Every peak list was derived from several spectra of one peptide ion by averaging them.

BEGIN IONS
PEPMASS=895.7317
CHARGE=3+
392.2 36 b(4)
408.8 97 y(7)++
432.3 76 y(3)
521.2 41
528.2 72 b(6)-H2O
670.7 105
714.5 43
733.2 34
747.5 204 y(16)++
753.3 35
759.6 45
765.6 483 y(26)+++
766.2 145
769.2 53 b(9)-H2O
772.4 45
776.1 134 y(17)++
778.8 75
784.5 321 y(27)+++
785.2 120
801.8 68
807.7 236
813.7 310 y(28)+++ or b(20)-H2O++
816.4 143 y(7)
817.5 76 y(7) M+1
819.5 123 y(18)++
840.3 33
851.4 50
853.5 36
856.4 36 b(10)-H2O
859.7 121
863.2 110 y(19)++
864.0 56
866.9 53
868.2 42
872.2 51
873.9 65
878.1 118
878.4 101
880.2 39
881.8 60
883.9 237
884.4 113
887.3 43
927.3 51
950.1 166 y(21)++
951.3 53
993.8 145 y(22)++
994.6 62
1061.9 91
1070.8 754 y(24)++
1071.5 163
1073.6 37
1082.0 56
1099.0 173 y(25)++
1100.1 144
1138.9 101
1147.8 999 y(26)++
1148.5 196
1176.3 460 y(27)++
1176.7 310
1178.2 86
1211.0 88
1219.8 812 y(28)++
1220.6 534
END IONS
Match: SC[Carbamidomethyl]SGPGPGSSSSSGPGPGSGPGAPTADKER
Confidence: 0.99
Mods: carbamidomethylation on C2; Formula: C106H169N35O45S; Theoretical neutral mass: 2684.1732 Da; Explained intensity: 58%; Cleavages seen: 13 of 29

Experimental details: Species sampled: Rattus norvegicus. For these spectra the fragmentation method was CID. Low-resolution MS/MS; allow 0.5 m/z on fragment masses.